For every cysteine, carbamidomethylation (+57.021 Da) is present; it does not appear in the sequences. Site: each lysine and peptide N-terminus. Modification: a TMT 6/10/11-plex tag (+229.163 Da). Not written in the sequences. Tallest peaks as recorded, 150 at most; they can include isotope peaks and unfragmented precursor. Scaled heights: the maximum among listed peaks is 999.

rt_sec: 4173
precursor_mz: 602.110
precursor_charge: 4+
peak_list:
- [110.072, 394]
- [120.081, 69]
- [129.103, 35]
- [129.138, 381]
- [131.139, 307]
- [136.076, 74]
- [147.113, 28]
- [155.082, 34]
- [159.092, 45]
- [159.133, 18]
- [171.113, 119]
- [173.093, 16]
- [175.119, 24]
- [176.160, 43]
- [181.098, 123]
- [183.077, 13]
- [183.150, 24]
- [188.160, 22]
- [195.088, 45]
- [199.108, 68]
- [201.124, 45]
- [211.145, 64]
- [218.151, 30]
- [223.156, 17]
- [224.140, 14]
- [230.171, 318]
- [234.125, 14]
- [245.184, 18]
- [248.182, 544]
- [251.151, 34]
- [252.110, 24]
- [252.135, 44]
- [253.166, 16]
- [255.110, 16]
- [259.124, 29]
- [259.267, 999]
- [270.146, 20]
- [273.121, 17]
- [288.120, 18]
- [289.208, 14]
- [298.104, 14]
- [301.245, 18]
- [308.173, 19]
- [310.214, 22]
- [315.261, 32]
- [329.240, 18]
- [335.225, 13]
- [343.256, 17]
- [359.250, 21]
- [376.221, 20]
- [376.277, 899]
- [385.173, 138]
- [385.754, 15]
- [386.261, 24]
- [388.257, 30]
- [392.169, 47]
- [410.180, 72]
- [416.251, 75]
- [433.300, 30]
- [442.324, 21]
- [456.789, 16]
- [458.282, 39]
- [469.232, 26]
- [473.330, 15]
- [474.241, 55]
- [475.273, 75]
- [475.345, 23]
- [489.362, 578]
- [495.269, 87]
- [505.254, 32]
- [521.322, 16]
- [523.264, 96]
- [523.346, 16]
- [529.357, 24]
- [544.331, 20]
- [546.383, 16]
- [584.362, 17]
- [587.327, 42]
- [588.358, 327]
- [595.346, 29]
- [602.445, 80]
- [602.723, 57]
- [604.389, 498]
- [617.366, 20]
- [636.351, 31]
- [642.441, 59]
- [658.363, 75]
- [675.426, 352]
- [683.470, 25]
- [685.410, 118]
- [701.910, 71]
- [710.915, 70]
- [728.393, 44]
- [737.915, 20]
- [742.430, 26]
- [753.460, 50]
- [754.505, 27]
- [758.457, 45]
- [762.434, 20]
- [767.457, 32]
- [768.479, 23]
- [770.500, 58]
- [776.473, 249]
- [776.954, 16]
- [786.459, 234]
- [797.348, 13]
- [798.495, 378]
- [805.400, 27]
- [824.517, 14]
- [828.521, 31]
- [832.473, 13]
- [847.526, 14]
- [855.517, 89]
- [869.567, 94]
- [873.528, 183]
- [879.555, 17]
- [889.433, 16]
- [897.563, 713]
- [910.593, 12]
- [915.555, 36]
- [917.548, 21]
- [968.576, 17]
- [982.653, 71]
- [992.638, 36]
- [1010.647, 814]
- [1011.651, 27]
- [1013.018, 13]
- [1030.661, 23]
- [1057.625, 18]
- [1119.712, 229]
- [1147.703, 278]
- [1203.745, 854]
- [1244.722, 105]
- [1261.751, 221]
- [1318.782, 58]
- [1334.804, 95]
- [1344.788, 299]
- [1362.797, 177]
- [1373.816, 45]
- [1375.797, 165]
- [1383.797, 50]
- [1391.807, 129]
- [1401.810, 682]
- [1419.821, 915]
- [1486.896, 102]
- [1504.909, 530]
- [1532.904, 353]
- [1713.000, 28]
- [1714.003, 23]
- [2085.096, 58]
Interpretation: STGLPLVLHGGTGIPTADIK
Chance of being right: 0.99
Mods: only the fixed ones
Theoretical neutral mass: 2404.4095 Da
Intensity explained: 67%
From protein: Probable fructose-bisphosphate aldolase (fbaA, P13243)
Residues: 201-220
Observed mass: 2404.411 Da
Residues the ladder does not order: S1-G3
Fragment annotation:
376.277: y1 +K
489.362: y2 +I
245.184: y2^2+
604.389: y3 +D
675.426: y4 +A
776.473: y5 +T
873.528: y6 +P
475.273: b3 +STG
588.358: b4 +L
685.410: b5 +P
798.495: b6 +L
897.563: b7 +V
1010.647: b8 +L
1147.703: b9 +H
1261.751: b11 +GG
1362.797: b12 +T
1419.821: b13 +G
1532.904: b14 +I
359.250: y1-17
758.457: y5-18
855.517: y6-18
879.555: b7-18
992.638: b8-18
1344.788: b12-18
1401.810: b13-18
1713.000: b16-18
289.208: a1
770.500: a6
869.567: a7
982.653: a8
1119.712: a9
1334.804: a12
1504.909: a14
155.082: internal-TA-18
171.113: internal-GL
173.093: internal-TA
181.098: internal-PT-18
183.150: internal-LP-28
195.088: internal-HG
199.108: internal-PT
211.145: internal-LP
223.156: internal-LH-28
251.151: internal-LH
252.110: internal-HGG
252.135: internal-PTA-18
270.146: internal-PTA
273.121: internal-GGTG
288.120: internal-TAD
308.173: internal-LHG
310.214: internal-PLV
385.173: internal-PTAD
110.072: imm(H)
230.171: intact tag
129.138: reporter ion
131.139: reporter ion
1011.651: b8 13C
1714.003: b16-18 13C

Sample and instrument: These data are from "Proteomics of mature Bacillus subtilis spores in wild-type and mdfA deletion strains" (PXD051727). Species sampled: Bacillus subtilis PY79. Conditions of this sample: strain: PY79; material: mature spores; extract: high pH reversed-phase peptide fraction; fraction: 7. Digestion of the proteins employed trypsin. The data come from Orbitrap Fusion.